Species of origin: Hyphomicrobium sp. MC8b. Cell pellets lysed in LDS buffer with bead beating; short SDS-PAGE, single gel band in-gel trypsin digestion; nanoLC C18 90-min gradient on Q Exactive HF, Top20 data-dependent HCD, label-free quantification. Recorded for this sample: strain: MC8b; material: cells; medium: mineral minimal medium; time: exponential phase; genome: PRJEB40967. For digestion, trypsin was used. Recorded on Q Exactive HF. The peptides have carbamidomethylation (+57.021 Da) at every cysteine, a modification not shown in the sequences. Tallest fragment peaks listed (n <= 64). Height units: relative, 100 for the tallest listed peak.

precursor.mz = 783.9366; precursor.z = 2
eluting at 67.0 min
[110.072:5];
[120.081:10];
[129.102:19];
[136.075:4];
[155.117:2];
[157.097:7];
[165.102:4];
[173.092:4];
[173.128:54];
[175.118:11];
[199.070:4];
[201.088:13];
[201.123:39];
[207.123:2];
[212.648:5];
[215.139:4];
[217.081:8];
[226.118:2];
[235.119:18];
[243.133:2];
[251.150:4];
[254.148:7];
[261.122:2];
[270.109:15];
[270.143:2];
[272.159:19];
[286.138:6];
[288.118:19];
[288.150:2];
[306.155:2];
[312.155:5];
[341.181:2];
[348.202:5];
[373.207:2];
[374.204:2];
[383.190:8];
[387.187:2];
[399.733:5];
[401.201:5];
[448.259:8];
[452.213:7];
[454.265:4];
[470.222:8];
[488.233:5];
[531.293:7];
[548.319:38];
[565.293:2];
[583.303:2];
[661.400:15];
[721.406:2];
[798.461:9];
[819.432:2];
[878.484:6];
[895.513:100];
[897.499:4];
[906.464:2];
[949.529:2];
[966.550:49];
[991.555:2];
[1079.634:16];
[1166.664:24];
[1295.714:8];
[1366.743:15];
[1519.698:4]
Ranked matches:
* SIAESIAPHLPYLR, 0.99
Theoretical neutral mass: 1565.8566 Da | Explained intensity: 85% | Backbone bonds with an ion: 10 of 13 | Precursor neutral mass: 1565.859 Da | Order not shown by the fragments: S1-I2, P11-L13
Identified fragments:
[110.072:5] (imm H);
[120.081:10] (?);
[129.102:19] (?);
[136.075:4] (imm Y);
[155.117:2] (?);
[157.097:7] (?);
[165.102:4] (?);
[173.092:4] (int. AE-CO);
[173.128:54] (a2);
[175.118:11] (y1);
[199.070:4] (int. ES-H2O);
[201.088:13] (int. AE);
[201.123:39] (b2);
[207.123:2] (int. PH-CO);
[212.648:5] (?);
[215.139:4] (?);
[217.081:8] (int. ES);
[226.118:2] (?);
[235.119:18] (int. PH);
[243.133:2] (?);
[251.150:4] (int. HL);
[254.148:7] (b3-H2O);
[261.122:2] (int. PY);
[270.109:15] (int. AES-H2O);
[270.143:2] (?);
[272.159:19] (b3);
[286.138:6] (?);
[288.118:19] (int. AES);
[288.150:2] (?);
[306.155:2] (int. APH);
[312.155:5] (?);
[341.181:2] (?);
[348.202:5] (int. PHL);
[373.207:2] (a4);
[374.204:2] (int. LPY);
[383.190:8] (b4-H2O);
[387.187:2] (?);
[399.733:5] (?);
[401.201:5] (b4);
[448.259:8] (y7^2);
[452.213:7] (?);
[454.265:4] (?);
[470.222:8] (b5-H2O);
[488.233:5] (b5);
[531.293:7] (y4-NH3);
[548.319:38] (y4);
[565.293:2] (?);
[583.303:2] (b6-H2O);
[661.400:15] (y5);
[721.406:2] (int. PHLPYL);
[798.461:9] (y6);
[819.432:2] (?);
[878.484:6] (y7-NH3);
[895.513:100] (y7);
[897.499:4] (?);
[906.464:2] (b9);
[949.529:2] (y8-NH3);
[966.550:49] (y8);
[991.555:2] (?);
[1079.634:16] (y9);
[1166.664:24] (y10);
[1295.714:8] (y11);
[1366.743:15] (y12);
[1519.698:4] (?)